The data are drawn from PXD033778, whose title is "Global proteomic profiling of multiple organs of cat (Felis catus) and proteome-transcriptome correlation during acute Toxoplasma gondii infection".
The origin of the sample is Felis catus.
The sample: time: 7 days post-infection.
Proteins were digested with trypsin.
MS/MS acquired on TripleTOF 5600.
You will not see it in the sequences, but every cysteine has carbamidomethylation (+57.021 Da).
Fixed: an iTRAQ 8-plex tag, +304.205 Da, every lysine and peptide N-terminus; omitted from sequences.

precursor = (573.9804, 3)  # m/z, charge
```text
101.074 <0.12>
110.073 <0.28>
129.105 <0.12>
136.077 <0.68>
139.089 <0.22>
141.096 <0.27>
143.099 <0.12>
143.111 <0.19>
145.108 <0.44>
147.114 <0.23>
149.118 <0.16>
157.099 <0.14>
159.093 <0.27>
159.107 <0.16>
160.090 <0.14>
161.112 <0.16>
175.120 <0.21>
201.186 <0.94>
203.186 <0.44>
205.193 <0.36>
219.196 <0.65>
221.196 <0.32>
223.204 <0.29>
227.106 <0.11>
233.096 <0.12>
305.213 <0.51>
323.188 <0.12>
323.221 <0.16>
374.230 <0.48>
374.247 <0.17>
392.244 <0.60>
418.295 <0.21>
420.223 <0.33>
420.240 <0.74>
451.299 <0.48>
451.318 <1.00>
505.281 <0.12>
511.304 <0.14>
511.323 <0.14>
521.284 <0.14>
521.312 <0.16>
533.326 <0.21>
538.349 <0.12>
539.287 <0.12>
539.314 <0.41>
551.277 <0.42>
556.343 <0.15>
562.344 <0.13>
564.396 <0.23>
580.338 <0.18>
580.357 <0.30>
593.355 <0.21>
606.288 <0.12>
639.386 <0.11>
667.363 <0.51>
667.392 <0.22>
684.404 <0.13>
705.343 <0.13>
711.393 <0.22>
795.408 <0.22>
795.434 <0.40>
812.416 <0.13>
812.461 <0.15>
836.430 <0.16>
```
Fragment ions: 451.318 = y(1) | 392.244 = b(1) | 305.213 = intact tag | 667.363 = b(3) | 539.314 = b(2) | 795.434 = b(4) | 580.357 = y(2) | 711.393 = y(3) | 521.312 = b(2)-18 | 812.461 = y(4) | 511.323 = a(2) | 562.344 = y(2)-18 | 639.386 = a(3)
Leading candidate: SFQQLTMEK, good, 90%
Modified residues: only the fixed ones
Calculated mass: 1718.9487 Da
Error: -17.0 ppm
Matched intensity: 26%
Residues the ladder does not order: none